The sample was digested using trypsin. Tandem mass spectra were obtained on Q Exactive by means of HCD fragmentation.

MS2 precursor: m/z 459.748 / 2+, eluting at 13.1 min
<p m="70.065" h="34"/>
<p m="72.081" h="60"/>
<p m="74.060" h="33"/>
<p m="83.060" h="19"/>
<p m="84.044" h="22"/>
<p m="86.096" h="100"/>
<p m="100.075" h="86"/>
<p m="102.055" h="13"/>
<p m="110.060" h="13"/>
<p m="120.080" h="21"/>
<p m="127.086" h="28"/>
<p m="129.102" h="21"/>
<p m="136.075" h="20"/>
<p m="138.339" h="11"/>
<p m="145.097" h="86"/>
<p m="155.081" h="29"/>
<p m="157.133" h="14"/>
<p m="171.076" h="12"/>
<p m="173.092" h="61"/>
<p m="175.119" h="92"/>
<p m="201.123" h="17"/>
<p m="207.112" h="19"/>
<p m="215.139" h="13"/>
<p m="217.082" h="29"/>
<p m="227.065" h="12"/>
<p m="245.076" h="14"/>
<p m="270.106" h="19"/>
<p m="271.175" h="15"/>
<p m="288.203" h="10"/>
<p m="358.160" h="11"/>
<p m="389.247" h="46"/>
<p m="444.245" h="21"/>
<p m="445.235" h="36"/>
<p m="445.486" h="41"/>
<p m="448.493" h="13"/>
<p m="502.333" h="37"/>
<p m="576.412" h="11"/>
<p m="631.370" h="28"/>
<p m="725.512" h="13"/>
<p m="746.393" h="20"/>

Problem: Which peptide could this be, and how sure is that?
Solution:
- ATDELTLR (prob. 99%)

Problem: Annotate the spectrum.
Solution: 74.060 (immonium T), 84.044 (immonium E-H2O), 86.096 (immonium L/I), 102.055 (immonium E), 145.097 (a2+), 155.081 (b2-H2O+), 173.092 (b2+), 175.119 (y1+), 215.139 (internal-LT), 217.082 (internal-TD), 227.065 (internal-DE-H2O), 245.076 (internal-DE), 270.106 (b3-H2O+), 271.175 (y2-NH3+), 288.203 (y2+), 358.160 (internal-DEL), 389.247 (y3+), 502.333 (y4+), 631.370 (y5+), 746.393 (y6+)